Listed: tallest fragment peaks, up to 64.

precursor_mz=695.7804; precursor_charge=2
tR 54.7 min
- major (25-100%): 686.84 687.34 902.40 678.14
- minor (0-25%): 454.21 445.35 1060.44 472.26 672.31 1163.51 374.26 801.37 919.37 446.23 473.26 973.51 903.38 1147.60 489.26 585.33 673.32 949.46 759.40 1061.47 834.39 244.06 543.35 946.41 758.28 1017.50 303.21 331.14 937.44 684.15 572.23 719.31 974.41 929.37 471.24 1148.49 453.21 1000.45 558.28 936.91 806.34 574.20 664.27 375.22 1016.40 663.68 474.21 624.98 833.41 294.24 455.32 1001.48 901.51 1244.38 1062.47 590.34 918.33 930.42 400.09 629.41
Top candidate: DGASSATESMC(+57.02)FK 99%
Modifications: carbamidomethylation on C11 | Calculated mass: 1389.5541 Da | Precursor error: -5.6 ppm | Bond coverage: 10 of 12 | Protein match: ShK domain-containing protein (AB1Y20_021899, A0AB34JGU2) | Species: Prymnesium parvum
Annotation: 686.84: parent-H2O 2+ | 902.40: y7 | 454.21: y3 | 1060.44: y9 | 672.31: y5 | 801.37: y6 | 919.37: b10-H2O | 973.51: y8 | 903.38: y7 isotope | 1147.60: y10 | 489.26: b6 | 585.33: y4 | 673.32: y5 isotope | 1061.47: y9 isotope | 244.06: b3 | 303.21: a4 | 331.14: b4 | 937.44: b10 | 572.23: b7-H2O | 719.31: b8 | 974.41: y8 isotope | 471.24: b6-H2O | 1148.49: y10 isotope | 806.34: b9 | 294.24: y2 | 455.32: y3 isotope | 1244.38: b12 | 590.34: b7 | 400.09: b5-H2O

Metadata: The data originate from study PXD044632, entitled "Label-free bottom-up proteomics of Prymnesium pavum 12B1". Organism: Prymnesium parvum. Conditions of this sample: strain: 12B1; material: lyophilized cell pellet; extract: tryptic peptides (urea/SDS lysate). Digestion protease: trypsin. The instrument in this experiment was Orbitrap Fusion; ions were fragmented by CID. Fragments were measured at unit resolution, so match them within 0.5 m/z.